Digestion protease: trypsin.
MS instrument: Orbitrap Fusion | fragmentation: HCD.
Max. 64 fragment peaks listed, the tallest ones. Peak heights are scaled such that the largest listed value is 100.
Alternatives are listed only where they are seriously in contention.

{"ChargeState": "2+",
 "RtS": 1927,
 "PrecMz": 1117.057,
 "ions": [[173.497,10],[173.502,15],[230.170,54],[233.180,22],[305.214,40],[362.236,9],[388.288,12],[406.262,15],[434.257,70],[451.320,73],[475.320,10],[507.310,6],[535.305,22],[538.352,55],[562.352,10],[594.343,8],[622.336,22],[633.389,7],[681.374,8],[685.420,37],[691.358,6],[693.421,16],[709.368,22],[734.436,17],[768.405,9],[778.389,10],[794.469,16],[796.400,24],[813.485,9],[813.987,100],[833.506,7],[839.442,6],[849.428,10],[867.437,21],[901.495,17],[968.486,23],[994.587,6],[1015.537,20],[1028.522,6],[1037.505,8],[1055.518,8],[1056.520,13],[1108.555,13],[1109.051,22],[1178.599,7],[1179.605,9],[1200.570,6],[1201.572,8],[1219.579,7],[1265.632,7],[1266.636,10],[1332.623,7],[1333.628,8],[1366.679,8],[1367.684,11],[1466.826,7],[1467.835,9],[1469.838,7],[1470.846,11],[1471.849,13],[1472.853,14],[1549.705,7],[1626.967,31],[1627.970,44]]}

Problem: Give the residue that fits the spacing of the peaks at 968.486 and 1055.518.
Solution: Difference 87.032, in line with serine (S) (residue mass 87.032).

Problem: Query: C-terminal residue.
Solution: Lysine [K].

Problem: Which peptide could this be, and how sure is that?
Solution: (tmtpro)-ETSSSATSYNSEFSK(tmtpro)
Certainty: 0.99

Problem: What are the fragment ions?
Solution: 451.320 -> y(1); 538.352 -> y(2); 685.420 -> y(3); 901.495 -> y(5); 1015.537 -> y(6); 1178.599 -> y(7); 1265.632 -> y(8); 1366.679 -> y(9); 434.257 -> b(1); 535.305 -> b(2); 622.336 -> b(3); 709.368 -> b(4); 796.400 -> b(5); 867.437 -> b(6); 968.486 -> b(7); 1055.518 -> b(8); 1332.623 -> b(10); 691.358 -> b(4)-H2O; 778.389 -> b(5)-H2O; 849.428 -> b(6)-H2O; 1037.505 -> b(8)-H2O; 1200.570 -> b(9)-H2O; 406.262 -> a(1); 507.310 -> a(2); 594.343 -> a(3); 681.374 -> a(4); 768.405 -> a(5); 839.442 -> a(6); 1108.555 -> precursor-NH3(2+); 305.214 -> tag ion; 1109.051 -> precursor-NH3(2+) 13C; 1179.605 -> y(7) 13C; 1201.572 -> b(9)-H2O 13C; 1266.636 -> y(8) 13C; 1333.628 -> b(10) 13C; 1367.684 -> y(9) 13C

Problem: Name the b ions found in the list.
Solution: b1, b2, b3, b4, b5, b6, b7, b8 and b10.

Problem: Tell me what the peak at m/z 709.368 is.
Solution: The peak at m/z 709.368 belongs to b(4), i.e. the first 4 residues (ETSS), charge 1+.

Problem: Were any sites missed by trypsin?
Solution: No, none.